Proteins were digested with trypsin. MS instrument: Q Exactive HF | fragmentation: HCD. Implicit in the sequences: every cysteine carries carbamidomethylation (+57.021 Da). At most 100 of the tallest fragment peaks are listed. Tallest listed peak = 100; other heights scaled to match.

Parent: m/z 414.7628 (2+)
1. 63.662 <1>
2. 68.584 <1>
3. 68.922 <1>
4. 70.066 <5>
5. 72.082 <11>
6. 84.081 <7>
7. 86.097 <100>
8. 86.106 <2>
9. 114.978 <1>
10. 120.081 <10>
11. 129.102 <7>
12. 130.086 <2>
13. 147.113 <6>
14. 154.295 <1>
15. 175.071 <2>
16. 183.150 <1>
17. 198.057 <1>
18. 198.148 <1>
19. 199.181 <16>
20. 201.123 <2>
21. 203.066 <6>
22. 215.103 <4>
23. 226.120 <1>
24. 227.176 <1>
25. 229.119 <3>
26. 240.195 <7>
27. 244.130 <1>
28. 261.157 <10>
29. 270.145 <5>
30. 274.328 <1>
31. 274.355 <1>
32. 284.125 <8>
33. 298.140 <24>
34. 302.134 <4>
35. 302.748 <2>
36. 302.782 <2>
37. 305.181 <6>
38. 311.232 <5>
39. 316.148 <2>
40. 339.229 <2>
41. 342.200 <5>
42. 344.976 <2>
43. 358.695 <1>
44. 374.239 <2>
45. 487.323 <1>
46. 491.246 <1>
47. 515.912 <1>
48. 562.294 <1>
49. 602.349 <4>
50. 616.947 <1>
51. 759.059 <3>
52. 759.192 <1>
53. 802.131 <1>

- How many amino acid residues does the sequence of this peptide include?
  Residue count: 7.

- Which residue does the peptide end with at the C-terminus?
  K, lysine.

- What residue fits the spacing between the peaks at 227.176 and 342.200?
  A difference of 115.024 is observed; it matches aspartate (D), residue mass 115.027.

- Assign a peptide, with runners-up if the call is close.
  LLDLINK 98%

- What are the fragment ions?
  84.08 immonium K-NH3 | 86.10 immonium L/I | 129.10 y1-H2O | 130.09 y1-NH3 | 147.11 y1 | 199.18 a2 | 201.12 internal LD-CO | 227.18 b2 | 229.12 internal LD | 244.13 y2-NH3 | 261.16 y2 | 342.20 b3 | 374.24 y3 | 487.32 y4 | 602.35 y5